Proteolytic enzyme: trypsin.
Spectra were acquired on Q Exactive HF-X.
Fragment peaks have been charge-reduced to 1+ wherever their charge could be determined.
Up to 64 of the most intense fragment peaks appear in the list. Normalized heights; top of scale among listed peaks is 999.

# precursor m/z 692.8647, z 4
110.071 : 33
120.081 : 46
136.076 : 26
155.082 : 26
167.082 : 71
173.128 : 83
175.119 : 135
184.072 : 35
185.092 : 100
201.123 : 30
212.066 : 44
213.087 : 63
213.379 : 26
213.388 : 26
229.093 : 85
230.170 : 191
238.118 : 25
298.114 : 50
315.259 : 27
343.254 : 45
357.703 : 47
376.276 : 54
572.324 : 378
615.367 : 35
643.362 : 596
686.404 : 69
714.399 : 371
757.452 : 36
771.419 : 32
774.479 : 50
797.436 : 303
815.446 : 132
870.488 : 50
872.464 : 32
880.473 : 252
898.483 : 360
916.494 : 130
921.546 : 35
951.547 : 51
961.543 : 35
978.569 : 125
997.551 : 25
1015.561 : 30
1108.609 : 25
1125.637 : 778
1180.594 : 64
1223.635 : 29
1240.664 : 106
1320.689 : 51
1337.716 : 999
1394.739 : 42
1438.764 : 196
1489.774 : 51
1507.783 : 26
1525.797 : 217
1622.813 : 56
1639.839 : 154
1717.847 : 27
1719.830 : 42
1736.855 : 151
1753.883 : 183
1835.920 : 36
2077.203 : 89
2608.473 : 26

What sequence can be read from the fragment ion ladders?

For the precursor at m/z 692.8647 in charge state 4+, the neutral mass is 2767.430 Da.

The y-ion series, read from the C-terminus, with a start of 19.018 (water plus a proton):
y1 175.119: +156.101 = R
y 774.479: +599.360 = a stretch that the mass alone does not identify
y 921.546: +147.067 = F
y 978.569: +57.023 = G
y 1125.637: +147.068 = F
y 1240.664: +115.027 = D
y 1337.716: +97.052 = P
y 1438.764: +101.048 = T
y 1525.797: +87.033 = S
y 1639.839: +114.042 = N
y 1753.883: +114.044 = N
Subtract the last y ion from the whole peptide (MH+): 1014.55 = a stretch that the mass alone does not identify

b series (read from the N-terminus; start 1.007, a proton):
b1 343.254: +342.247 = L/I with the terminal +229.16
b 572.324: +229.070 = a gap that fits D + N (order open)
b 643.362: +71.038 = A
b 714.399: +71.037 = A
b 815.446: +101.047 = T
b 916.494: +101.048 = T
b 1015.561: +99.067 = V

So far the sequence reads (+229.16)-L<gap 229.070>AATTVNNSTPDFGF<gap 599.360>R, with masses in place of the unread parts. L stands for leucine or isoleucine, which have the same mass.

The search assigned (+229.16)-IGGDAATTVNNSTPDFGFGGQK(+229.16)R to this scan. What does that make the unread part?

- GGD: calculated 229.070, observed 229.070
- GGQK(+229.16): calculated 599.359, observed 599.360
Its calculated mass is 2767.430 Da, and the precursor gives 2767.430.

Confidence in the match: 99%
Explained peaks:
y1: 175.119
y5: 774.479
y6: 921.546
y7: 978.569
y8: 1125.637
y9: 1240.664
y10: 1337.716
y11: 1438.764
y12: 1525.797
y13: 1639.839
y14: 1753.883
b1: 343.254
b4: 572.324
b5: 643.362
b6: 714.399
b7: 815.446
b8: 916.494
b9: 1015.561
y5-NH3: 757.452
y7-NH3: 961.543
y8-NH3: 1108.609
y9-NH3: 1223.635
y10-NH3: 1320.689
y12-H2O: 1507.783
y13-NH3: 1622.813
y14-NH3: 1736.855
y15-NH3: 1835.920
b7-H2O: 797.436
b8-H2O: 898.483
b9-H2O: 997.551
a1: 315.259
a5: 615.367
a6: 686.404
internal TV-CO: 173.128
internal PD-CO: 185.092
internal TV: 201.123
internal PD: 213.087
internal NN: 229.093
F immonium: 120.081
intact tag: 230.170